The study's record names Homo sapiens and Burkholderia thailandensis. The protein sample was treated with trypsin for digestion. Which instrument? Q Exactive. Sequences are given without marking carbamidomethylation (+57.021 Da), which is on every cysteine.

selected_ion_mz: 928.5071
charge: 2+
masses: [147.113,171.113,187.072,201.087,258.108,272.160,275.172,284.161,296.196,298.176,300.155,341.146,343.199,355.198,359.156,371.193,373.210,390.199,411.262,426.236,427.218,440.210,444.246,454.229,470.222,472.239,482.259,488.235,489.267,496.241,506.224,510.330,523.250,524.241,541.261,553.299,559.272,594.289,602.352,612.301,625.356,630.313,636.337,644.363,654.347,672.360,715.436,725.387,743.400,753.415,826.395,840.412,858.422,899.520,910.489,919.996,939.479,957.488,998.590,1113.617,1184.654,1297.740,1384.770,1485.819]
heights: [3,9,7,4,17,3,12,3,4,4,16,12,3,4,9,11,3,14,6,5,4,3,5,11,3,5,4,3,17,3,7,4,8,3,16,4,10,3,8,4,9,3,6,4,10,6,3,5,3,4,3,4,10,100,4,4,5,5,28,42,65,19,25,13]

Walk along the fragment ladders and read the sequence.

Converting the precursor at m/z 928.5071 (2+) to neutral mass gives 1855.000 Da.

Beginning at water plus a proton (19.018), read the y ions from the C-terminus:
y1 147.113: +128.095 = K
y(n) 275.172: +128.059 = tentatively Q, or A + G, order unknown
y(n) 390.199: +115.027 = D
y(n) 489.267: +99.068 = V
y(n) 602.352: +113.085 = L/I
y(n) 715.436: +113.084 = L/I
y(n) 899.520: +184.084 = tentatively P + S, order unknown
y(n) 998.590: +99.070 = V
y(n) 1113.617: +115.027 = D
y(n) 1184.654: +71.037 = A
y(n) 1297.740: +113.086 = L/I
y(n) 1384.770: +87.030 = S
y(n) 1485.819: +101.049 = T
Remainder from the last y ion to MH+: 370.19 = residues left unassigned

Start at 1.007 (a proton) and follow the b series from the N-terminus:
b2 171.113: +170.106 = tentatively A + V, or G + L/I, order unknown
b3 300.155: +129.042 = E
b4 371.193: +71.038 = A
b5 472.239: +101.046 = T
b6 559.272: +87.033 = S
b7 672.360: +113.088 = L/I
b8 743.400: +71.040 = A
b9 858.422: +115.022 = D
b10 957.488: +99.066 = V

Partial sequence: <170.106>EATSLADV<184.084>LLVD<128.059>K. Read L as L or I.

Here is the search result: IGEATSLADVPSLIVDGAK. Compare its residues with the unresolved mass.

170.106 Da is IG, whose residues add up to 170.106.
184.084 Da is PS, whose residues add up to 184.085.
128.059 Da is GA, whose residues add up to 128.059.
Total: 1854.994 Da calculated, 1855.000 Da from the precursor.

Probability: 99%
Explained peaks:
- 147.113: y1
- 171.113: b2
- 187.072: int GE
- 201.087: int EA
- 258.108: int GEA
- 272.160: a3
- 275.172: y3
- 284.161: int VPS
- 298.176: int PSL
- 300.155: b3
- 343.199: a4
- 359.156: int GEAT
- 371.193: b4
- 373.210: int ATSL
- 390.199: y4
- 411.262: int PSLI
- 444.246: a5
- 454.229: b5-H2O
- 472.239: b5
- 489.267: y5
- 510.330: int PSLIV
- 541.261: b6-H2O
- 559.272: b6
- 602.352: y6
- 625.356: int PSLIVD
- 644.363: a7
- 654.347: b7-H2O
- 672.360: b7
- 715.436: y7
- 725.387: b8-H2O
- 743.400: b8
- 840.412: b9-H2O
- 858.422: b9
- 899.520: y9
- 919.996: p-NH3²⁺
- 939.479: b10-H2O
- 957.488: b10
- 998.590: y10
- 1113.617: y11
- 1184.654: y12
- 1297.740: y13
- 1384.770: y14
- 1485.819: y15